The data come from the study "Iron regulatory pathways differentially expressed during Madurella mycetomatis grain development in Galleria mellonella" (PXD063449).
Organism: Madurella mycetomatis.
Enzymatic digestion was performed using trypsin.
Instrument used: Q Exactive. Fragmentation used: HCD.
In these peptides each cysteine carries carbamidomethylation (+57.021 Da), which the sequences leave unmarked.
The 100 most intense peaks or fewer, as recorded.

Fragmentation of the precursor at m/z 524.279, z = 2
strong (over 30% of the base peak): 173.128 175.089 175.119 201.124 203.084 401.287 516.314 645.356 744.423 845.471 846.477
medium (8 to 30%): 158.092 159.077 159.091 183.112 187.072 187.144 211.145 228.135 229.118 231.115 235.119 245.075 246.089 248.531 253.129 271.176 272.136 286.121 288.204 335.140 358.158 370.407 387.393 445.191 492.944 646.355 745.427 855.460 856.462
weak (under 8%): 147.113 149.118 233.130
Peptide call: AMTVEDLLR
Confidence in the match: 99%
Mods: none | Bond coverage: 7 of 8 | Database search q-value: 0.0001 | Source protein: Mitochondrial protein import protein ZIM17 (MMYC01_202937, A0A175WB26) | Residues: 168-176 | Organism: Madurella mycetomatis | Observed mass: 1046.543 Da | Order not shown by the fragments: A1-M2
Ion assignments:
175.12 → y1 +R
288.20 → y2 +L
401.29 → y3 +L
516.31 → y4 +D
645.36 → y5 +E
744.42 → y6 +V
845.47 → y7 +T
203.08 → b2 +AM
158.09 → y1-NH3
271.18 → y2-NH3
286.12 → b3-H2O
175.09 → a2
173.13 → int(TV-CO)
183.11 → int(TV-H2O)
201.12 → int(TV)
229.12 → int(VE)
245.08 → int(ED)
358.16 → int(EDL)
445.19 → int(TVED)
646.36 → y5 isotope
745.43 → y6 isotope
846.48 → y7 isotope